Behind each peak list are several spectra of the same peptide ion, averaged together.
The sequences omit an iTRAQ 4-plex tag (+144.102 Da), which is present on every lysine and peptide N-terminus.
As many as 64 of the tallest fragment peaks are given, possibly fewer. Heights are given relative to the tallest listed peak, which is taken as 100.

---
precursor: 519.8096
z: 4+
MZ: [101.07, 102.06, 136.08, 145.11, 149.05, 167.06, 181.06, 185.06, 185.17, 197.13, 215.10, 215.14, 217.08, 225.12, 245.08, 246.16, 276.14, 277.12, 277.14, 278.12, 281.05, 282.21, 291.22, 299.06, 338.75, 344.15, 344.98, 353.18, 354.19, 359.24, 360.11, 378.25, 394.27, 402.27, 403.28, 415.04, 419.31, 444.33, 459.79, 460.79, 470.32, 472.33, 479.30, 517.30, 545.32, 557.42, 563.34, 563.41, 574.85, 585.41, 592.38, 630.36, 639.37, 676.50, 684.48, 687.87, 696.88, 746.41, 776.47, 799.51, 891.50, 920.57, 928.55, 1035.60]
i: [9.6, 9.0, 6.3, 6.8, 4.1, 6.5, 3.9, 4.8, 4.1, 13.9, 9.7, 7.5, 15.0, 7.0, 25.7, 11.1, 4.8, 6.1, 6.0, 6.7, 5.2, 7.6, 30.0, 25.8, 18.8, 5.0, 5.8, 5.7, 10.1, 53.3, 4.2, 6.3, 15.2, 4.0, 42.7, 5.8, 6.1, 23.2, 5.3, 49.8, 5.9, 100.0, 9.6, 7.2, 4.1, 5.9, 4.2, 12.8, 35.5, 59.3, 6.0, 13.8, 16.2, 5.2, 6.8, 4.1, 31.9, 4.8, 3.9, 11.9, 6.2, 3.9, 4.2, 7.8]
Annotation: 291.22 [y1]; 563.41 [y2]; 282.21 [y2++]; 676.50 [y3]; 338.75 [y3++]; 403.28 [y4++]; 920.57 [y5]; 460.79 [y5++]; 1035.60 [y6]; 574.85 [y7++]; 639.37 [y8++]; 696.88 [y9++]; 746.41 [y10++]; 246.16 [b1]; 359.24 [b2]; 472.33 [b3]; 585.41 [b4]; 684.48 [b5]; 799.51 [b6]; 928.55 [b7]; 394.27 [y4-H2O++]; 630.36 [y8-H2O++]; 687.87 [y9-H2O++]; 444.33 [a3]; 557.42 [a4]; 215.10 [int. VD]; 217.08 [int. DE-CO]; 245.08 [int. DE]; 344.15 [int. VDE]; 360.11 [int. DDE]; 102.06 [immonium E]; 145.11 [cleaved tag]
Proposed peptide: TLILVDEIDDEIKK - 99%
Modified residues: only the fixed ones; Intensity explained: 75%; Bond coverage: 13 of 13

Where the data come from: Sample: Plasmodium falciparum. Acquired with HCD fragmentation.